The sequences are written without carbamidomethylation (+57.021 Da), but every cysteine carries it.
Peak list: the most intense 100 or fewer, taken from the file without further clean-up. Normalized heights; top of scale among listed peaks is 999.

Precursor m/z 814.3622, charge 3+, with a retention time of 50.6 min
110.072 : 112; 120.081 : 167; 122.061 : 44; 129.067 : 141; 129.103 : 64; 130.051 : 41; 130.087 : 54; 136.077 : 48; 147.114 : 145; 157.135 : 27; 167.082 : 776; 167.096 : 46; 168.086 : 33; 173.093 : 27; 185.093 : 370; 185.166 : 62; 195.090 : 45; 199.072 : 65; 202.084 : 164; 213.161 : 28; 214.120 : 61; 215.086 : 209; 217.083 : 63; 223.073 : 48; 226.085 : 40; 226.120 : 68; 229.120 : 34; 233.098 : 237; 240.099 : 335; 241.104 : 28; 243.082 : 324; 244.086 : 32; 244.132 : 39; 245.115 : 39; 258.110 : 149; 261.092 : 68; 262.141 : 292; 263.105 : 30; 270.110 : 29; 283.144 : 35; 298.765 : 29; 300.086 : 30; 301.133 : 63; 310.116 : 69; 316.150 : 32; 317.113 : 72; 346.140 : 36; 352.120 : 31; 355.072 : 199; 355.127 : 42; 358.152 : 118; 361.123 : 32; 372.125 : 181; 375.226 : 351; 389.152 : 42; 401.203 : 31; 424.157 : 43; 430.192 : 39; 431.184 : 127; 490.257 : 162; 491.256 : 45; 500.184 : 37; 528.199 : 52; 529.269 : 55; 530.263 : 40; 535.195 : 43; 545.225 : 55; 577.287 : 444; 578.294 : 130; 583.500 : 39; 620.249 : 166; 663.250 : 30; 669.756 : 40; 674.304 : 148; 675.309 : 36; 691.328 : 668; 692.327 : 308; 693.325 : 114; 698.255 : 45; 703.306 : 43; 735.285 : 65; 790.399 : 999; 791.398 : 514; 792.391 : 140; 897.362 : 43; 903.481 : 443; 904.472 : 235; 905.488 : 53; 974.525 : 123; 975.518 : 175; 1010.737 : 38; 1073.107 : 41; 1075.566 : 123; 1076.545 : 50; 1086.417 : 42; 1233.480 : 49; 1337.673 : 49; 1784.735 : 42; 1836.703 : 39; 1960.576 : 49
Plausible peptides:
* EMEQNN(+0.98)GHYFDTAIVNSDLDK | 0.80
* EMEQN(+0.98)NGHYFDTAIVNSDLDK | 0.15
From protein: Protein PALS1 (PALS1, Q8N3R9) | Location: 630-650 | Organism: Homo sapiens | Measured neutral mass: 2440.065 Da
Peak identities, assuming the first:
mz,ion
147.11,y1 +K
262.14,y2 +D
375.23,y3 +L
490.26,y4 +D
577.29,y5 +S
691.33,y6 +N
790.40,y7 +V
903.48,y8 +I
974.53,y9 +A
1075.57,y10 +T
1337.67,y12 +FD
261.09,b2 +EM
129.10,y1-H2O
130.09,y1-NH3
244.13,y2-H2O
245.12,y2-NH3
674.30,y6-NH3
243.08,b2-H2O
372.13,b3-H2O
500.18,b4-H2O
1233.48,b10-H2O
233.10,a2
173.09,internal TA
185.17,internal IV-CO
195.09,internal GH
199.07,internal DT-H2O
202.08,internal NS
213.16,internal IV
214.12,internal VN
217.08,internal DT
229.12,internal DL
240.10,internal EQ-H2O
258.11,internal EQ
263.11,internal FD
301.13,internal HY
310.12,internal N(+0.98)GH
316.15,internal SDL
317.11,internal NSD
358.15,internal GHY
389.15,internal MEQ
401.20,internal DTAI
424.16,internal NN(+0.98)GH
110.07,Imm-H
120.08,Imm-F
136.08,Imm-Y
241.10,internal EQ-H2O M+1
244.09,b2-H2O M+1
491.26,y4 M+1
578.29,y5 M+1
675.31,y6-NH3 M+1
692.33,y6 M+1
693.33,y6 M+2
791.40,y7 M+1

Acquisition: Sampled organism(s): Homo sapiens. The protein sample was treated with trypsin for digestion. Precursor fragmentation: HCD.